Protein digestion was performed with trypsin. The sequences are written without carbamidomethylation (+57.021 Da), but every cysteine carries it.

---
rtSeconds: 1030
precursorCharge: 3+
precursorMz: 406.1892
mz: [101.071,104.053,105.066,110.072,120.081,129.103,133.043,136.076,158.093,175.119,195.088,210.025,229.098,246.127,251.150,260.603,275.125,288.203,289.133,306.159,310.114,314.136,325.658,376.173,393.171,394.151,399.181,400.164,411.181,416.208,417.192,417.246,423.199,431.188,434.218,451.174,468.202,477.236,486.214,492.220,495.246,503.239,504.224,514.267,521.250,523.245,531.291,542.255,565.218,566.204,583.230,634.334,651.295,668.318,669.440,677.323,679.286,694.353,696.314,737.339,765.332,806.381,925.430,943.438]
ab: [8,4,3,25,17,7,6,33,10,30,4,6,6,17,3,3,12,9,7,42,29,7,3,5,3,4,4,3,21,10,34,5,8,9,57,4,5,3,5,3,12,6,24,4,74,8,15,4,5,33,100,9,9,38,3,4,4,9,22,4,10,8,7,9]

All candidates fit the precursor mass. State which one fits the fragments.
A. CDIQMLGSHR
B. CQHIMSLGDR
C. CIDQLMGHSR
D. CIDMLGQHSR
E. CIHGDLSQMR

E; CIHGDLSQMR. Match counts for b and y ions: 1 for A, 1 for B, 2 for C, 2 for D and 11 for E.

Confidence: 99%
What each peak is:
101.071 → immonium Q
104.053 → immonium M
110.072 → immonium H
133.043 → a1
158.093 → y1-NH3
175.119 → y1
195.088 → int(HG)
246.127 → a2
251.150 → int(IH)
289.133 → y2-NH3
306.159 → y2
310.114 → int(HGD)
393.171 → b3-H2O
411.181 → b3
416.208 → y3-H2O
417.192 → y3-NH3
423.199 → int(IHGD)
434.218 → y3
468.202 → b4
503.239 → y4-H2O
504.224 → y4-NH3
521.250 → y4
565.218 → b5-H2O
583.230 → b5
634.334 → y5
668.318 → a6
696.314 → b6
765.332 → b7-H2O
806.381 → y7
925.430 → y8-H2O
943.438 → y8